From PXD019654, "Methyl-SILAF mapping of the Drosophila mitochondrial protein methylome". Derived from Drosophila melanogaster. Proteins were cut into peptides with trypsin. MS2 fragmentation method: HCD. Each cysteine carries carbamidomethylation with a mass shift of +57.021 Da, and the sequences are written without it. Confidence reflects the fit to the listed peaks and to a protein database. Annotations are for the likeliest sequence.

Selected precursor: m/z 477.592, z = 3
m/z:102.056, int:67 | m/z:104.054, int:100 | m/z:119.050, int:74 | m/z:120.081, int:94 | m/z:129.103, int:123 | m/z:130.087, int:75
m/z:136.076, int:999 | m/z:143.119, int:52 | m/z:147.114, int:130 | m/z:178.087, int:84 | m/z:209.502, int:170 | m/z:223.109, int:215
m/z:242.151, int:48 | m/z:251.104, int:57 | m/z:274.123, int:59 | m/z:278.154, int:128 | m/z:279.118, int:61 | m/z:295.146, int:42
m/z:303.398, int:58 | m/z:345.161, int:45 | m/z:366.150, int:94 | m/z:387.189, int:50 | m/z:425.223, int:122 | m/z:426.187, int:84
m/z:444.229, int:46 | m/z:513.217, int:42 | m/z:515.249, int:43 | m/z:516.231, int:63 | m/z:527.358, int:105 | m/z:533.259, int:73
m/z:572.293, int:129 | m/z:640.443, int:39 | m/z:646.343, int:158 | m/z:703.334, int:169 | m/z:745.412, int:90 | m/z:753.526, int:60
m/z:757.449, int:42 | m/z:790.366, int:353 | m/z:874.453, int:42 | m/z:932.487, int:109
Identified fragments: [(102.056, "E immonium"), (104.054, "M immonium"), (129.103, "y1-H2O"), (130.087, "y1-NH3"), (143.119, "a2"), (147.114, "y1"), (274.123, "int AMA"), (345.161, "int AMAA"), (387.189, "y3-H2O"), (444.229, "b5"), (515.249, "y4-H2O"), (516.231, "y4-NH3"), (533.259, "y4"), (646.343, "y5"), (745.412, "y6"), (874.453, "y7")]
Candidate: VAMAALEVLQEEK [0.99]
Monoisotopic mass: 1429.7487 Da; Explained intensity: 26%; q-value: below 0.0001; Source protein: Ornithine aminotransferase, mitochondrial (Oat, Q9VW26); Protein positions: 326-338; Order not fixed by the main ion series: V1-A5, Q10-E12
Another precursor seems to contribute: YSMFFMK, charge 2, m/z 477.22; its peaks: b2 251.104, y2 278.154, y3 425.223, y4 572.293, y5 703.334, y6 790.366